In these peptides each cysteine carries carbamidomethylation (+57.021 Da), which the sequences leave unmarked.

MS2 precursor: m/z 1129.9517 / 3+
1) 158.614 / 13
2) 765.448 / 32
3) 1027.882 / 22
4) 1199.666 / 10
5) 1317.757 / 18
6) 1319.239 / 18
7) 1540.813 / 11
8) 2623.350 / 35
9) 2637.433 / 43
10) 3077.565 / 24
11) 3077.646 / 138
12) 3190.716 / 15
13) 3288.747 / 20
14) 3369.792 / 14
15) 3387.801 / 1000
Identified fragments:
  765.448 y7
  1317.757 y12
  2637.433 y24
  1319.239 y24++
  3288.747 y31
  2623.350 b25
  3387.801 precursor
Call: VPLPSADAPNQAEPDVLVEKPEKVVPPPLVDK 0.60; else other 0.40
Observed mass: 3386.833 Da

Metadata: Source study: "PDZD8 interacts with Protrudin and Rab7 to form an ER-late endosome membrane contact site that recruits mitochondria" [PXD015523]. The biological source of the sample is Homo sapiens. Sample details: strain: HCT116; material: cells; treatment: DSP crosslinking; extract: immunoprecipitation, on-bead tryptic digest. Digest: trypsin. Instrument | Q Exactive Plus. Fragments with a clear isotope pattern were recalculated as singly charged ions.